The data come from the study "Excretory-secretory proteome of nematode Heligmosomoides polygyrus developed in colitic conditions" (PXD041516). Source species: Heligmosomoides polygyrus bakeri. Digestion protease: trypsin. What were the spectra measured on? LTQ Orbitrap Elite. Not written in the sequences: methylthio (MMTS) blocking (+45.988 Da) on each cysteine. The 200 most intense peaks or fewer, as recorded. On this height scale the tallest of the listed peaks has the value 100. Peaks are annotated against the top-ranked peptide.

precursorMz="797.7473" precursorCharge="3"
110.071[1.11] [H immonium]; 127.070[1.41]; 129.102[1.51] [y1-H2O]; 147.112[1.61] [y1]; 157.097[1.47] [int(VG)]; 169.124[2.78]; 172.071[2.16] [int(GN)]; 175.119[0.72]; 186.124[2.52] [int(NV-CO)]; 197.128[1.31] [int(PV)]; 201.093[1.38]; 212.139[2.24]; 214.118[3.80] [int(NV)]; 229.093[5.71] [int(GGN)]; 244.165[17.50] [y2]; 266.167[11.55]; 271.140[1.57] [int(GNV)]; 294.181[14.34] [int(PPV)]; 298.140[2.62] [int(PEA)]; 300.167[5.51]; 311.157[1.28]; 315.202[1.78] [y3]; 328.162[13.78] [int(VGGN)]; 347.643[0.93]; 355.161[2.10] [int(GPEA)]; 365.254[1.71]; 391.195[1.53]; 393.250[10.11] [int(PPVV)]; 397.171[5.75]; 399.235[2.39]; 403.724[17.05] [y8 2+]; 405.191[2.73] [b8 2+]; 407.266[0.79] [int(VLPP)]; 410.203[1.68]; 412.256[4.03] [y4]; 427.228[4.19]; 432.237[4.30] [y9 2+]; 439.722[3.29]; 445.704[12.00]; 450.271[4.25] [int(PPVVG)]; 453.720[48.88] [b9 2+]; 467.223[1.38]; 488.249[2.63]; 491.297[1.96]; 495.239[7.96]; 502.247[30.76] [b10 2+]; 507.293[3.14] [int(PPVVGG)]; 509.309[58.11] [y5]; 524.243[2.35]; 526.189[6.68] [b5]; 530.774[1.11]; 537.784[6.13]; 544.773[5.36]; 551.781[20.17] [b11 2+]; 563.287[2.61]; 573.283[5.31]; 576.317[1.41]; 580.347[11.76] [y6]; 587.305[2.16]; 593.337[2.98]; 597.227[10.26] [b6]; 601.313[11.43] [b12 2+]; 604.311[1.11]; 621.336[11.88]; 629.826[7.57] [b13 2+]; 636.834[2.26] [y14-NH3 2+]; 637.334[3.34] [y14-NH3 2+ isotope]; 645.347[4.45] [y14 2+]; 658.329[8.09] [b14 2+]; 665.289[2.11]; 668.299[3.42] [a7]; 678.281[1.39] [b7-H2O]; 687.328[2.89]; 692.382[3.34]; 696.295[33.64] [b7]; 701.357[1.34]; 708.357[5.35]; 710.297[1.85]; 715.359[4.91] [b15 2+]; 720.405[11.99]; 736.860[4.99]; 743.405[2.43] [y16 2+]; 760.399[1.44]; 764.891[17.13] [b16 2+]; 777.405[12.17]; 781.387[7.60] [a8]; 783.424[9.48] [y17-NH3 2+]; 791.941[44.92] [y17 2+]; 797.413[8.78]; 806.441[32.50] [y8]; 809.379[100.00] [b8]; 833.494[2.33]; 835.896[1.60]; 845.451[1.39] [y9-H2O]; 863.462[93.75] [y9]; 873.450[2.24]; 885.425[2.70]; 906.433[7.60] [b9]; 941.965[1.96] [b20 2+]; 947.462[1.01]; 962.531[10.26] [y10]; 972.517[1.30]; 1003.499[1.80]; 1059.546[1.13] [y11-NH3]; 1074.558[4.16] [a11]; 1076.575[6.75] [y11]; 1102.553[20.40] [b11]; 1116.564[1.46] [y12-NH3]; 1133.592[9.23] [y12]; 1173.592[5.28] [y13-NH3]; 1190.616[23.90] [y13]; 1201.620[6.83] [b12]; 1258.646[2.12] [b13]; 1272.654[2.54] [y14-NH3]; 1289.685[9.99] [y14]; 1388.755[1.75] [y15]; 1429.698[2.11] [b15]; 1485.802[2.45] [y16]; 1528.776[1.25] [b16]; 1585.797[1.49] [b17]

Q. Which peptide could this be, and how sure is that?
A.
#1 GDSHEAVLPPVVGGNVGPEAPPAPK (almost certain)